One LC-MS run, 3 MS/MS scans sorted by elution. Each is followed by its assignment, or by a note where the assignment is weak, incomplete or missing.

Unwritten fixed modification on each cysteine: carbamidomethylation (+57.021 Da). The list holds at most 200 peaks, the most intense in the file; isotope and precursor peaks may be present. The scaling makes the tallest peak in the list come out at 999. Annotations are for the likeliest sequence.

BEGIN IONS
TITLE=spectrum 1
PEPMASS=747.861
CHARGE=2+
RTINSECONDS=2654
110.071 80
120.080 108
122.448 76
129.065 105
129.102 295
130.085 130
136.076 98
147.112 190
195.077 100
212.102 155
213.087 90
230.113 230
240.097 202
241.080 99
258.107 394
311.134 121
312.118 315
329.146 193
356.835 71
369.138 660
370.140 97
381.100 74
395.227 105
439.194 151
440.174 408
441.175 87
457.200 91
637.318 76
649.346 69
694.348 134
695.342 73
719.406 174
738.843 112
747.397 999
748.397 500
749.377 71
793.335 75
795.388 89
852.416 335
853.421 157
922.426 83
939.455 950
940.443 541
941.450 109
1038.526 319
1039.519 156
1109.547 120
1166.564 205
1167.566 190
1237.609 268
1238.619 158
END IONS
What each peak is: no ion series assigned
Ranking: unknown
Precursor neutral mass: 1493.707 Da

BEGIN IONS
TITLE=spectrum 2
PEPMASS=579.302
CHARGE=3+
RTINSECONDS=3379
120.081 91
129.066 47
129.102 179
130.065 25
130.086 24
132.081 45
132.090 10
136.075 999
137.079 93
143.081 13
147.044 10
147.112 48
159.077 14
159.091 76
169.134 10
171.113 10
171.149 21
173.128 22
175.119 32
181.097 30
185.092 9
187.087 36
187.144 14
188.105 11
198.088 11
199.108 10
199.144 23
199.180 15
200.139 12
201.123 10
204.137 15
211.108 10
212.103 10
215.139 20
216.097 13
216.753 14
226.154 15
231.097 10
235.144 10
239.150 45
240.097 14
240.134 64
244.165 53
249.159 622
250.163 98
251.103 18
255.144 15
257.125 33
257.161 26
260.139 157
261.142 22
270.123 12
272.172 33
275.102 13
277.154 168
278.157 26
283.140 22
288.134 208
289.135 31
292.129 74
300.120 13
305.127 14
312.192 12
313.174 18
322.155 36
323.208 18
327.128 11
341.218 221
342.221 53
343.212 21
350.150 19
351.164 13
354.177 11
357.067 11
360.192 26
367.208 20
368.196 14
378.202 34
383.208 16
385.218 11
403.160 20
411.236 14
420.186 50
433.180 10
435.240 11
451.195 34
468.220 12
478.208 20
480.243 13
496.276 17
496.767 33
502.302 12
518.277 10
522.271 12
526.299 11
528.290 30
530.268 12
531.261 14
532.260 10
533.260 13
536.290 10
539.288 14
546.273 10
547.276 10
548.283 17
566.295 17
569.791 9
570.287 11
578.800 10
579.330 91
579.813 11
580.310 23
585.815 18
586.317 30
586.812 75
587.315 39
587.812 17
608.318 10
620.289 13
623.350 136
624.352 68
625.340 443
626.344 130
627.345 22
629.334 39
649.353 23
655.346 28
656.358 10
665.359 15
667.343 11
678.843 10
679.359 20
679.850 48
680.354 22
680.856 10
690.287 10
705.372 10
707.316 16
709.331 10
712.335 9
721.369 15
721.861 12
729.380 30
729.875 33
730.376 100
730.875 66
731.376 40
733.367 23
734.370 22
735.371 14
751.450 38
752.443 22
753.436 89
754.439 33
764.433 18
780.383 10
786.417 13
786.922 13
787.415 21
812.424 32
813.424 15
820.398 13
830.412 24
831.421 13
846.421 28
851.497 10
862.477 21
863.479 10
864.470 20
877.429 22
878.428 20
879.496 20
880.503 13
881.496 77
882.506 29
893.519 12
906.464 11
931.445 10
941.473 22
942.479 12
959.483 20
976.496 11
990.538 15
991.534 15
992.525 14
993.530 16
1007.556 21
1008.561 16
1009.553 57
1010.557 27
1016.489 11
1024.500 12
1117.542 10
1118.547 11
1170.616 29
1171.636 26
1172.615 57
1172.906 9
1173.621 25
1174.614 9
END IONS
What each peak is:
ion	m/z
y1 +R	175.119
y2 +P	272.172
y3 +A	343.212
y5 +GQ	528.290
y6 +P	625.340
y6^2	313.174
y7 +K	753.436
y8 +Q	881.496
y9 +Q	1009.553
y10 +Y	1172.615
y10^2	586.812
y11^2 +W	679.850
y12^2 +T	730.376
b2 +YL	277.154
b3 +T	378.202
y2-17	255.144
y6-17	608.318
y8-17	864.470
y9-17	992.525
y9-17^2	496.767
y12-18^2	721.369
y12-17^2	721.861
b3-18	360.192
b4-18	546.273
b5-18	709.331
b8-18^2	547.276
a2	249.159
int(LT-28)	187.144
int(LT)	215.139
int(KP)	226.154
int(QQ)	257.125
int(QK)	257.161
int(TW-28)	260.139
int(TW-18)	270.123
int(PGQ)	283.140
int(TW)	288.134
int(YQ)	292.129
int(WY-28)	322.155
int(WY)	350.150
int(PGQA)	354.177
int(QQK)	385.218
int(QKPG)	411.236
int(YQQ)	420.186
int(TWY)	451.195
int(WYQ)	478.208
int(YQQK)	548.283
immonium Y	136.075
immonium W	159.091
immonium Y iso1	137.079
a2 iso1	250.163
int(TW-28) iso1	261.142
b2 iso1	278.157
int(TW) iso1	289.135
y10^2 iso1	587.315
y10^2 iso2	587.812
y6 iso1	626.344
y6 iso2	627.345
y11^2 iso1	680.354
y11^2 iso2	680.856
y12^2 iso1	730.875
y12^2 iso2	731.376
y7 iso1	754.439
y8 iso1	882.506
y9-17 iso1	993.530
y9 iso1	1010.557
y10 iso1	1173.621
Ranking:
1. YLTWYQQKPGQAPR (prob. 0.99)
Calculated monoisotopic mass: 1734.8842 Da | Explained intensity: 61% | Precursor neutral mass: 1734.884 Da | Stretches of unproven order: Y1-L2, G10-Q11

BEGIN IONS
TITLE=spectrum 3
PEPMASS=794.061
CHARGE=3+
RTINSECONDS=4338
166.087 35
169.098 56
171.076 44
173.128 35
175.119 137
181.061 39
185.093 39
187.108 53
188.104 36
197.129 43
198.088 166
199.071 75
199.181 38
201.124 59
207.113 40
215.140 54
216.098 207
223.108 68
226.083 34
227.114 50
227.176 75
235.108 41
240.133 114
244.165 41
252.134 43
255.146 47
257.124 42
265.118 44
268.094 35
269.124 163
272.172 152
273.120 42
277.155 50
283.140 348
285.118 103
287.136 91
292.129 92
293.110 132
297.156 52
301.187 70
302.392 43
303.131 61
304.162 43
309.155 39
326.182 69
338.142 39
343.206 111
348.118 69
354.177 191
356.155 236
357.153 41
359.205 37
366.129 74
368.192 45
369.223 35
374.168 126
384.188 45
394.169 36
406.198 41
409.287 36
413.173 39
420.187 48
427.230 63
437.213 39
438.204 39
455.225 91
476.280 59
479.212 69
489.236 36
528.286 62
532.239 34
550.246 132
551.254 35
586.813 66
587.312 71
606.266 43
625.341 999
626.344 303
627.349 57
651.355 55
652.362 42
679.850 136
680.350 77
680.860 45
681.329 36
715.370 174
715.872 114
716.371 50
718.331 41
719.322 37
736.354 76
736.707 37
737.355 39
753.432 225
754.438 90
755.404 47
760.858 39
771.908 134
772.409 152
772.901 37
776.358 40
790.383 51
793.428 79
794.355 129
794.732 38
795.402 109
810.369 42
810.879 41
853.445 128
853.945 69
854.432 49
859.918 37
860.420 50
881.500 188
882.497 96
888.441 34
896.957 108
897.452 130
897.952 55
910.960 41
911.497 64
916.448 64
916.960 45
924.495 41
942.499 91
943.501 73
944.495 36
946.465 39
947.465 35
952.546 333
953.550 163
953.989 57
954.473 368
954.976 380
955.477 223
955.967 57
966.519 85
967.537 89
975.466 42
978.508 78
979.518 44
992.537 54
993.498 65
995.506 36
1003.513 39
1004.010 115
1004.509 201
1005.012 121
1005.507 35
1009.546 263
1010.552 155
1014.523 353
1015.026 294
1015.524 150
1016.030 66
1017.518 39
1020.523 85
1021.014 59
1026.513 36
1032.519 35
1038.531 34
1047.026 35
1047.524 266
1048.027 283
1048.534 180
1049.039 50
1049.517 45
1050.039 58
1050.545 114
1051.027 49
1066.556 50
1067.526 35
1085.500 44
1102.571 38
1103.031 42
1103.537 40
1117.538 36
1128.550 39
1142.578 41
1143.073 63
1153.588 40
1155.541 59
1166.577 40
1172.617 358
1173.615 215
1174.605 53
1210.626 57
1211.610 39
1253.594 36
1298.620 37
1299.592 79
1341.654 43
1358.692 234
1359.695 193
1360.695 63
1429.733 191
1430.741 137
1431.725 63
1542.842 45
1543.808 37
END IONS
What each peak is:
ion	m/z
y1 +R	175.119
y2 +P	272.172
y3 +A	343.206
y5 +GQ	528.286
y6 +P	625.341
y7 +K	753.432
y8 +Q	881.500
y9 +Q	1009.546
y10 +Y	1172.617
y10^2	586.813
y11 +W	1358.692
y11^2	679.850
y12 +A	1429.733
y12^2	715.370
y13 +L	1542.842
y13^2	771.908
y14^2 +Y	853.445
y15^2 +S	896.957
y16^2 +S(fo)	954.473
y17^2 +V	1004.010
y18^2 +S	1047.524
b3 +ASQ	287.136
b4 +S	374.168
y2-17	255.146
y3-17	326.182
y9-17	992.537
y11-17	1341.654
y15-17^2	888.441
y17-17^2	995.506
y18-18^2	1038.531
y19-17^2	1103.031
b3-18	269.124
b4-18	356.155
b5-18	455.225
b17-18^2	946.465
int(AP)	169.098
int(SV)	187.108
int(SQ-28)	188.104
int(SQ-18)	198.088
int(SQ)	216.098
int(QQ)	257.124
int(YL)	277.155
int(PGQ)	283.140
int(SQS-18)	285.118
int(YQ)	292.129
int(QAP)	297.156
int(SQS)	303.131
int(S(fo)SY-18)	348.118
int(PGQA)	354.177
int(S(fo)SY)	366.129
int(YQQ)	420.187
int(S(fo)SYL)	479.212
int(WYQQ)	606.266
y10^2 iso1	587.312
y6 iso1	626.344
y6 iso2	627.349
y11^2 iso1	680.350
y12^2 iso1	715.872
y12^2 iso2	716.371
y7 iso1	754.438
y13^2 iso1	772.409
y14^2 iso1	853.945
y8 iso1	882.497
y15^2 iso1	897.452
y15^2 iso2	897.952
y16^2 iso1	954.976
y16^2 iso2	955.477
y17^2 iso1	1004.509
y17^2 iso2	1005.012
y17^2 iso3	1005.507
y9 iso1	1010.552
y18^2 iso1	1048.027
y18^2 iso2	1048.534
y18^2 iso3	1049.039
y19-17^2 iso1	1103.537
y10 iso1	1173.615
y11 iso1	1359.695
y11 iso2	1360.695
y12 iso1	1430.741
Ranking:
1. ASQSVS(fo)SYLAWYQQKPGQAPR (prob. 0.80)
2. ASQSVSS(fo)YLAWYQQKPGQAPR (prob. 0.10)
The doubt is over which residue is modified.
Precursor neutral mass: 2379.161 Da

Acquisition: Sample from Homo sapiens. Experimental condition: material: wound fluid; clinical group: fingertip amputation wound; treatment: silicone finger cap. Proteolysis: trypsin. Data were collected on Q Exactive HF.